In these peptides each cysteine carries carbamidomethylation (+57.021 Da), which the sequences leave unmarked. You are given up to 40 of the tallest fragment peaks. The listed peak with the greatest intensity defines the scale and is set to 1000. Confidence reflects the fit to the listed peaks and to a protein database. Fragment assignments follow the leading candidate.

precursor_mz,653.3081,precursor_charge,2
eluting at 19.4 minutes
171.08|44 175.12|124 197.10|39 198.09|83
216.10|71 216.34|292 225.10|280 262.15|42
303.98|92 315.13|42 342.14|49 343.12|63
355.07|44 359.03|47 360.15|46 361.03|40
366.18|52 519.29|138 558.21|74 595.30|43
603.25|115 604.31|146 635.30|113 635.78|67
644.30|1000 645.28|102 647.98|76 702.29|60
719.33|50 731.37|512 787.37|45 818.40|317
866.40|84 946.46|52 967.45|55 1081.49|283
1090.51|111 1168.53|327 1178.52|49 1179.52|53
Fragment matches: 175.12 [y1]; 262.15 [y2]; 519.29 [y5]; 731.37 [y7]; 366.18 [y7++]; 818.40 [y8]; 946.46 [y9]; 1090.51 [y11]; 216.10 [b2]; 360.15 [b4]; 198.09 [b2-H2O]; 342.14 [b4-H2O]; 343.12 [b4-NH3]; 558.21 [b6-NH3]; 644.30 [precursor-H2O++]
Peptide: QSGSQSPDSGLSR
Confidence: confident, 99%
Alternative assignments: nothing close
Modifications: none; Formula: C50H84N18O23; Error: +4.6 ppm; Bonds covered: 7 of 12; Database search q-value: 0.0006; Measured neutral mass: 1304.602 Da
Looks chimeric with: HSNTFDQTAER, 2+, precursor 653.29. Ions: 225.10 [b2]; 719.33 [y6]; 866.40 [y7]; 1081.49 [y9]; 1168.53 [y10]

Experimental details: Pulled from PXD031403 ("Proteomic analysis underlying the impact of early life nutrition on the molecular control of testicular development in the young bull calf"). The origin of the sample is Bos taurus. Sample conditions: material: testes parenchyma. Enzymatic digestion was performed using trypsin. Instrument: Q Exactive; fragmentation: HCD.